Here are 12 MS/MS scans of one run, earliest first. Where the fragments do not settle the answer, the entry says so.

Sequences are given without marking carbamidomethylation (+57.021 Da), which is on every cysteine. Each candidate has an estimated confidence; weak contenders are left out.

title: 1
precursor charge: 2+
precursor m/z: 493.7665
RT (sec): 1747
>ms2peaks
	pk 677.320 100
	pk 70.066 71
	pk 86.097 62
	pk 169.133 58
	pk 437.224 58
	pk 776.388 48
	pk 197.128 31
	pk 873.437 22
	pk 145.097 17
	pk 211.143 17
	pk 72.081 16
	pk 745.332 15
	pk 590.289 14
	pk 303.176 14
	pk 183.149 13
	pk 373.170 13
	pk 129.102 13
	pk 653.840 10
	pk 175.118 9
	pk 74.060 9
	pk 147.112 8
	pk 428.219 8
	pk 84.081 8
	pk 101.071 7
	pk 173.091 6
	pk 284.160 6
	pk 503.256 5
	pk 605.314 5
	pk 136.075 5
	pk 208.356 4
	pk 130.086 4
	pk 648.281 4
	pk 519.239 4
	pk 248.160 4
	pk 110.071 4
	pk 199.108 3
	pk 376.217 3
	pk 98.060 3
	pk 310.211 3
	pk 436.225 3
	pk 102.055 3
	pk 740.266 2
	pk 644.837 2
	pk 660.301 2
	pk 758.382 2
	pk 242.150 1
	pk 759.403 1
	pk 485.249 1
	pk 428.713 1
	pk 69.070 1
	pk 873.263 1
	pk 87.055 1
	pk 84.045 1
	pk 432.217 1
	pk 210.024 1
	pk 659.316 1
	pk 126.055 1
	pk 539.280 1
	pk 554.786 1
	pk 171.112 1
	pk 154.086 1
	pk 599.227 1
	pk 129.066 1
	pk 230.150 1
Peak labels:
y(1) +R	175.118
y(2) +Q	303.176
y(3) +E	432.217
y(4) +A	503.256
y(5) +S	590.289
y(6) +S	677.320
y(7) +V	776.388
y(8) +P	873.437
y(8)++	437.224
b(2) +IP	211.143
b(3) +V	310.211
y(7)-H2O	758.382
y(8)-H2O++	428.219
y(8)-NH3++	428.713
a(2)	183.149
prec-NH3++	485.249
PV-CO internal	169.133
PV internal	197.128
PVS internal	284.160
P immonium	70.066
V immonium	72.081
E-H2O immonium	84.045
L/I immonium	86.097
Q immonium	101.071
E immonium	102.055
Rank 1: IPVSSAEQR
Confidence: 0.99

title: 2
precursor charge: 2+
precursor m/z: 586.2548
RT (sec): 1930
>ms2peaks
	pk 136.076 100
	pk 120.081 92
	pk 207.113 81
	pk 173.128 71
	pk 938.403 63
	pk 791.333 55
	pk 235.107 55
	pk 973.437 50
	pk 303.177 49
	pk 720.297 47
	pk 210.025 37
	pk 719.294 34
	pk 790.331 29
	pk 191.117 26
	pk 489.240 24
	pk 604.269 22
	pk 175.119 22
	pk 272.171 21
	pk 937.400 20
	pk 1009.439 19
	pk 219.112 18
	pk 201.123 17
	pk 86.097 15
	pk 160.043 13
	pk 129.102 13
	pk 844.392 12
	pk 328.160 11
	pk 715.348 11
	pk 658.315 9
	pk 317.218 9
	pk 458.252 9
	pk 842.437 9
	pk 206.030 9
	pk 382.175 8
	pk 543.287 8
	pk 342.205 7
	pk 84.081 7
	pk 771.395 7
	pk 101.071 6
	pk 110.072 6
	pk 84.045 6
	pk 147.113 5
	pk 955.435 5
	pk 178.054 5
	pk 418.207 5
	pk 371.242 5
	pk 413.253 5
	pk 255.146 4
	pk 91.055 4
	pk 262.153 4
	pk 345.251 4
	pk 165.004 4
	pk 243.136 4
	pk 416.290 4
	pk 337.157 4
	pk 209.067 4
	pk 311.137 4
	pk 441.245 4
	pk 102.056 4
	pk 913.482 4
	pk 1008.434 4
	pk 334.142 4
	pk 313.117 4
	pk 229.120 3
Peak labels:
y(1) +R	175.119
y(3) +GA	303.177
y(4) +D	418.207
y(5) +A	489.240
y(6) +D	604.269
y(7) +D	719.294
y(8) +A	790.331
y(9) +F	937.400
y(10) +A	1008.434
b(2) +YA	235.107
b(3) +F	382.175
a(2)	207.113
AF-CO internal	191.117
AF internal	219.112
FAD internal	334.142
F immonium	120.081
Y immonium	136.076
Rank 1: YAFADDADGAR
Confidence: 0.99

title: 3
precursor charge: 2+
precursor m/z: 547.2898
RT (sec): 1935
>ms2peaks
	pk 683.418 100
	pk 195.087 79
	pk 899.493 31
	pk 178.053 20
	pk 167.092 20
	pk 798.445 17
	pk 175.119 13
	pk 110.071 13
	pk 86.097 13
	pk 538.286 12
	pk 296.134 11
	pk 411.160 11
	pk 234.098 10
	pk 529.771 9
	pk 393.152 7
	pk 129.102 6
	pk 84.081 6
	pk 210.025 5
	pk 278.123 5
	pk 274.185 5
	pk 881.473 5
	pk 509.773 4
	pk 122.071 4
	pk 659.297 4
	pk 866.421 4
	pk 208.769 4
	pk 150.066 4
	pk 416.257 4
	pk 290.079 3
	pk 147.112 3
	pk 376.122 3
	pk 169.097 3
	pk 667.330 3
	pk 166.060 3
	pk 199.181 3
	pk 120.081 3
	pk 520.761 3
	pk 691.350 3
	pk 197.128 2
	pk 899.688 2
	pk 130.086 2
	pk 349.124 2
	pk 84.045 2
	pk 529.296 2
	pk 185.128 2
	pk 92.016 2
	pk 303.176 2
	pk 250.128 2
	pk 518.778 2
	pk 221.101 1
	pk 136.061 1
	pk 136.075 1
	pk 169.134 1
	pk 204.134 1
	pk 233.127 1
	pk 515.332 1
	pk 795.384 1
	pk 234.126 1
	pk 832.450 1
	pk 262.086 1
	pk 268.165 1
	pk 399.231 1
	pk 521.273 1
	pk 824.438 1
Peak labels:
y(1) +R	175.119
y(2) +Q	303.176
y(3) +L	416.257
y(4) +V	515.332
y(6) +PA	683.418
y(7) +D	798.445
y(8) +T	899.493
y(9)++ +H	518.778
b(2) +GH	195.087
b(3) +T	296.134
b(4) +D	411.160
y(3)-NH3	399.231
y(9)-H2O++	509.773
b(3)-H2O	278.123
b(4)-H2O	393.152
a(2)	167.092
prec-H2O++	538.286
PA internal	169.097
PAV internal	268.165
Q-NH3 immonium	84.045
L/I immonium	86.097
H immonium	110.071
Rank 1: GHTDPAVLQR
Confidence: 0.99

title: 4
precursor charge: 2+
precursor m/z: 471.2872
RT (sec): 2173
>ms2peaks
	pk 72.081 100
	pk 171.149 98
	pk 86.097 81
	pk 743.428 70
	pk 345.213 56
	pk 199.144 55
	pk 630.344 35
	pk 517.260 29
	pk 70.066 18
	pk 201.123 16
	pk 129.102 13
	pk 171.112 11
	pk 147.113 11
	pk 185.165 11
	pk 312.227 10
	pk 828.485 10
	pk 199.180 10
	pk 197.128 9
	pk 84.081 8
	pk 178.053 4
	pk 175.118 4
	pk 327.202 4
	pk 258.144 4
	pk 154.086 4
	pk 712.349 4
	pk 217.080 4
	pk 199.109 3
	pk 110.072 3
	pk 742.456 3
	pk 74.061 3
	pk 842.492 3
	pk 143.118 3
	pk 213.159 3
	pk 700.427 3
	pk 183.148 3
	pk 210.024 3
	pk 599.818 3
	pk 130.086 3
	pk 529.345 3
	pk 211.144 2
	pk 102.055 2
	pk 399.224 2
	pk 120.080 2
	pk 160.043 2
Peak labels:
y(1) +K	147.113
y(3) +PT	345.213
y(5) +GD	517.260
y(6) +L	630.344
y(7) +L	743.428
y(8) +V	842.492
b(2) +VV	199.144
b(3) +L	312.227
y(1)-H2O	129.102
y(1)-NH3	130.086
y(3)-H2O	327.202
a(2)	171.149
LG-CO internal	143.118
LG internal	171.112
VL-CO internal	185.165
PT internal	199.109
VL internal	213.159
LLGD internal	399.224
P immonium	70.066
V immonium	72.081
T immonium	74.061
K-NH3 immonium	84.081
L/I immonium	86.097
Rank 1: VVLLGDPTK
Confidence: 0.99

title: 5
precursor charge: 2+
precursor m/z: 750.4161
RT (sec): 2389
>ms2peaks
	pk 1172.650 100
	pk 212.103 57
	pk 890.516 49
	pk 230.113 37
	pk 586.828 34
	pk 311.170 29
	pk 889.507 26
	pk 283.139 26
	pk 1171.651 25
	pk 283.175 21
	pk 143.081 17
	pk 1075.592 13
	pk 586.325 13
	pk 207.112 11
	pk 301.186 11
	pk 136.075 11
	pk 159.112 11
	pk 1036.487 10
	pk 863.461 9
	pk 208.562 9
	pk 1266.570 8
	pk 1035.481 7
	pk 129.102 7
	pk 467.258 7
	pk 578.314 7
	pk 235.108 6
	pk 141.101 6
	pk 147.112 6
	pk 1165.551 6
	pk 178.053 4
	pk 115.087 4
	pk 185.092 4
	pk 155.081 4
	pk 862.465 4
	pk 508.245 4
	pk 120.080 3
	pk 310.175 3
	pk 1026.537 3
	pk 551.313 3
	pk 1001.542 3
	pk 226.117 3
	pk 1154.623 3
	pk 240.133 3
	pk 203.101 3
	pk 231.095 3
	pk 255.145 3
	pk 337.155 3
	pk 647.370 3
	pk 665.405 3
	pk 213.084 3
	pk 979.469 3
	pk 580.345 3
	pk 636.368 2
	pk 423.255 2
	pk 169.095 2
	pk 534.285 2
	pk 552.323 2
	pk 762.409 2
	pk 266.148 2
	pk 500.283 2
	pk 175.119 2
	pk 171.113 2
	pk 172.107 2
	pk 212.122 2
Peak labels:
y(1) +K	147.112
y(2) +Y	310.175
y(3) +L	423.255
y(4) +Q	551.313
y(7) +PQL	889.507
y(10) +PGQ	1171.651
y(10)++	586.325
b(2) +AA	143.081
b(3) +S	230.113
y(1)-H2O	129.102
y(4)-NH3	534.285
y(5)-NH3	647.370
y(10)-NH3	1154.623
b(3)-H2O	212.103
b(4)-H2O	311.170
b(12)-H2O	1172.650
a(2)	115.087
PG internal	155.081
QP internal	226.117
PGQ internal	283.139
QPQL internal	467.258
PQLQL internal	580.345
Y immonium	136.075
Rank 1: AASVPGQPQLQLYK
Confidence: 0.99

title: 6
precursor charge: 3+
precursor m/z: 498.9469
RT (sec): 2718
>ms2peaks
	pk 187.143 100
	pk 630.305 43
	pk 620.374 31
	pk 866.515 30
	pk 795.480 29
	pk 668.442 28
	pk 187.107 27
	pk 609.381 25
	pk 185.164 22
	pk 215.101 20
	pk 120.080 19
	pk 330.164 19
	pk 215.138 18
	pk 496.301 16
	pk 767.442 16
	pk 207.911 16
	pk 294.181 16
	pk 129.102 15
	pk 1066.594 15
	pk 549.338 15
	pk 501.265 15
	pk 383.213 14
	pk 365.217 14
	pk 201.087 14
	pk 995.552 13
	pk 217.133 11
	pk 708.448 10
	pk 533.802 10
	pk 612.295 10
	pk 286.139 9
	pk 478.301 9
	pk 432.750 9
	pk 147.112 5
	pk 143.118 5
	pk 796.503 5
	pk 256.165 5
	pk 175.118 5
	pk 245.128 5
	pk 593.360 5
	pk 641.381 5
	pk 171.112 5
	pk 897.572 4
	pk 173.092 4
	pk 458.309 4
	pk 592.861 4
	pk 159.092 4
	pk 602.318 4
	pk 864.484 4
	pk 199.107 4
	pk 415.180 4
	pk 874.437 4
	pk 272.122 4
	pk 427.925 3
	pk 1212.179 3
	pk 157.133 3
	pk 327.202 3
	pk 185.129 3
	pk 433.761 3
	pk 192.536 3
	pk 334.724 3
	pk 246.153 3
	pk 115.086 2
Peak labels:
y(1) +R	175.118
y(2) +A	246.153
y(3) +H	383.213
y(4) +L	496.301
y(5) +L	609.381
y(6) +V	708.448
y(7) +S	795.480
y(8) +A	866.515
y(8)++	433.761
y(9) +E	995.552
y(10) +A	1066.594
y(10)++	533.802
b(2) +TL	215.138
b(3) +D	330.164
a(2)	187.143
AEA internal	272.122
DVA internal	286.139
DVAE internal	415.180
Rank 1: TLDVAEASVLLHAR
Confidence: 0.99
Probable co-eluting peptide: KASVDEPFAALAFK/3 at m/z 498.60, with y(1) 147.112, y(2) 294.181, y(3) 365.217, y(4) 478.301, b(5) 501.265, y(5) 549.338, y(6) 620.374, b(6) 630.305, y(7) 767.442

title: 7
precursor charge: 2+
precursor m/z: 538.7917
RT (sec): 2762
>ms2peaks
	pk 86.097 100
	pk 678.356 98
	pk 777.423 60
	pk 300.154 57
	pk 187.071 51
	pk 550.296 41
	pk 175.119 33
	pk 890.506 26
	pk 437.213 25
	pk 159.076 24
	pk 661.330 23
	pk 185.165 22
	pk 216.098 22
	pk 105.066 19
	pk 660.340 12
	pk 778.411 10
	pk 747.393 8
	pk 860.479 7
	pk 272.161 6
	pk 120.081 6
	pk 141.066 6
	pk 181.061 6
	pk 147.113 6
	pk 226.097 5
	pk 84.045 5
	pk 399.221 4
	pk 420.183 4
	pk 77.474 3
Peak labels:
y(1) +R	175.119
y(3) +FD	437.213
y(4) +L	550.296
y(5) +Q	678.356
y(6) +V	777.423
y(7) +L	890.506
b(2) +GE	187.071
b(3) +L	300.154
b(4) +V	399.221
y(3)-NH3	420.183
y(5)-H2O	660.340
y(5)-NH3	661.330
a(2)	159.076
a(3)	272.161
E-H2O immonium	84.045
L/I immonium	86.097
F immonium	120.081
Rank 1: GELVQLFDR
Confidence: 0.99

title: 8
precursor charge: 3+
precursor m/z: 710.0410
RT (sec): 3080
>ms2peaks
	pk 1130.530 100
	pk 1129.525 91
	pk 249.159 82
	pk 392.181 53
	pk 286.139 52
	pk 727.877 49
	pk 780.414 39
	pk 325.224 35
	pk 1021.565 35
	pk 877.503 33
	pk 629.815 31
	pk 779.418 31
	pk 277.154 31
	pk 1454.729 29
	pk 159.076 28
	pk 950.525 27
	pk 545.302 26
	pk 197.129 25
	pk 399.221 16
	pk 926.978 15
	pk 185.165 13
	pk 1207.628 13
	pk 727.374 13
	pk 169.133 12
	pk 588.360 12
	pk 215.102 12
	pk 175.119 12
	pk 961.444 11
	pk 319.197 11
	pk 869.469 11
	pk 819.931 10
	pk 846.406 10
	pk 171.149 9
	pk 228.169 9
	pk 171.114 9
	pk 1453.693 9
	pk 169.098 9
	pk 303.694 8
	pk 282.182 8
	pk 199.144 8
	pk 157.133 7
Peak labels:
y(1) +R	175.119
y(5)	545.302
y(7) +WD	846.406
y(8) +D	961.444
y(10) +PA	1129.525
y(13)++ +PVK	727.374
b(2) +YL	277.154
b(3) +D	392.181
a(2)	249.159
ALP internal	282.182
DVA internal	286.139
PVK internal	325.224
LDVA internal	399.221
y(10) iso1	1130.530
Rank 1: YLDVALPVKPADWDGELAR
Confidence: 0.90

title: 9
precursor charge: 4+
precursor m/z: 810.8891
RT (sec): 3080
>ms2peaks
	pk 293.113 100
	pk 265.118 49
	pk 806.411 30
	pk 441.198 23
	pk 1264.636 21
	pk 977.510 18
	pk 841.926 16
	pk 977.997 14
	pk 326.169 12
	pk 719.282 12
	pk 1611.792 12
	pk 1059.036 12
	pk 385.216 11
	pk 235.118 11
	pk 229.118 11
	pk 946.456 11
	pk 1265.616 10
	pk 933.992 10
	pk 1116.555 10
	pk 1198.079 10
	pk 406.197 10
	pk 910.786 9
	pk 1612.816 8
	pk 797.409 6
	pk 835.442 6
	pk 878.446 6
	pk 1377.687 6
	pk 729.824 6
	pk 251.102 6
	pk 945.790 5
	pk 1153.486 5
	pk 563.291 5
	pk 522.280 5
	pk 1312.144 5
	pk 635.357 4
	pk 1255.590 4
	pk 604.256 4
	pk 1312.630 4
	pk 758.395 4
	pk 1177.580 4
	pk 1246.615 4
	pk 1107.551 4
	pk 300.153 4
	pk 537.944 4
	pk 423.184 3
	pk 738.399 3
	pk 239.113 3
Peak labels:
y(3) +HTK	385.216
y(4) +H	522.280
y(5) +L	635.357
y(7) +NE	878.446
y(10) +GEI	1177.580
y(11) +S	1264.636
y(12) +I	1377.687
y(14) +PH	1611.792
y(14)++	806.411
y(14)+++	537.944
y(15)++ +A	841.926
y(17)++ +AL	933.992
y(18)++ +S	977.510
y(19)++ +Y	1059.036
y(20)++ +D	1116.555
y(21)++ +Y	1198.079
y(22)++ +D	1255.590
y(23)++ +L	1312.144
y(25)+++ +PD	945.790
b(2) +YE	293.113
b(3) +L	406.197
y(11)-H2O	1246.615
y(14)-H2O++	797.409
y(20)-H2O++	1107.551
a(2)	265.118
DL internal	229.118
PH internal	235.118
HT internal	239.113
YS internal	251.102
GEI internal	300.153
LPD internal	326.169
PDLD internal	441.198
PDLDY internal	604.256
PDLDYD internal	719.282
Rank 1: YELPDLDYDYSALAPHISGEINELHHTK
Confidence: 0.90

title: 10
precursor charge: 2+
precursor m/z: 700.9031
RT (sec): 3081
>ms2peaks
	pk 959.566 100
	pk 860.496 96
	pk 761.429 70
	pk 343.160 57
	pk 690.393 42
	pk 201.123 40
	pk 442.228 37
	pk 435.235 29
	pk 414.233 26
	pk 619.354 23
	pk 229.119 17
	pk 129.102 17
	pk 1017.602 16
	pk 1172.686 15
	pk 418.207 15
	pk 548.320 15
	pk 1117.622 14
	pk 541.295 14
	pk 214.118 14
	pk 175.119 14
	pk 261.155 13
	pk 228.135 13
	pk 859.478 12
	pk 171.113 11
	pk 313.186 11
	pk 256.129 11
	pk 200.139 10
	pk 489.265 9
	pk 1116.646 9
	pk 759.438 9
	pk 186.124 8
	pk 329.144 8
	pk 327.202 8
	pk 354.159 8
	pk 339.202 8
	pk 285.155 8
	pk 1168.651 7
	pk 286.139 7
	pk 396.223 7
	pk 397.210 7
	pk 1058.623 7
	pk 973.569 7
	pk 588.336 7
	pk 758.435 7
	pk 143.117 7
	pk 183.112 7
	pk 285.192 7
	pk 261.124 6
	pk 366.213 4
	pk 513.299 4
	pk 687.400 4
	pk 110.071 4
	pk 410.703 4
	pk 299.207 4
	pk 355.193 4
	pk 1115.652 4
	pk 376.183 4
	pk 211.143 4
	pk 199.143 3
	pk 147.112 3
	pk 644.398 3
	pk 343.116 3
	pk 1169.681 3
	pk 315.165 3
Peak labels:
y(1) +R	175.119
y(3) +PY	435.235
y(4) +L	548.320
y(5) +A	619.354
y(6) +A	690.393
y(7) +A	761.429
y(8) +V	860.496
y(9) +V	959.566
y(10) +V	1058.623
y(11) +G	1115.652
y(12) +G	1172.686
b(2) +DL	229.119
b(3) +G	286.139
b(4) +G	343.160
b(5) +V	442.228
b(6) +V	541.295
y(3)-NH3	418.207
a(2)	201.123
a(4)	315.165
a(5)	414.233
a(6)	513.299
VV internal	199.143
LP internal	211.143
GGV internal	214.118
LGG internal	228.135
PY internal	261.124
GGVV internal	313.186
LGGV internal	327.202
Rank 1: DLGGVVVAAALPYR
Confidence: 0.90
Probable co-eluting peptide: LGLGSLTAVVIDNK/2 at m/z 700.41, with y(1) 147.112, b(2) 171.113, y(2) 261.155, y(3) 376.183, y(4) 489.265, y(5) 588.336, y(6) 687.400, y(7) 758.435

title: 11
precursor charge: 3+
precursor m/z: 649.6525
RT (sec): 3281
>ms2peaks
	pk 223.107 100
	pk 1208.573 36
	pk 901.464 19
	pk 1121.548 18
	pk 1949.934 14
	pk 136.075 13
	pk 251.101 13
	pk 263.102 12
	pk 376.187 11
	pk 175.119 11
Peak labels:
y(1) +R	175.119
y(8)	901.464
y(10) +GY	1121.548
y(11) +S	1208.573
b(2) +SY	251.101
a(2)	223.107
DF internal	263.102
LDF internal	376.187
Y immonium	136.075
Rank 1: SYLDFLSGYSALNFGHR
Confidence: 0.90

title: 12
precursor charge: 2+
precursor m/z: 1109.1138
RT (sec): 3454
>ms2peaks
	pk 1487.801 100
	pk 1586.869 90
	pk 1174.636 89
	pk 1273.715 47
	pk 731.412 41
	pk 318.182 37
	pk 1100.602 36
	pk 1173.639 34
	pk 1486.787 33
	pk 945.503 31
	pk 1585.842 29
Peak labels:
y(10)	1173.639
y(13) +DVV	1486.787
b(3) +GLF	318.182
b(7)	731.412
b(9) +DV	945.503
prec-NH3++	1100.602
Rank 1: GLFADKVDVVTETLVEQVVR
Confidence: 0.60

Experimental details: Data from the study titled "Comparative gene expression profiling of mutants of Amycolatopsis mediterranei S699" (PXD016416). The biological material was derived from Amycolatopsis mediterranei S699. Sample details: material: cells. Protease: trypsin. Measured on Q Exactive.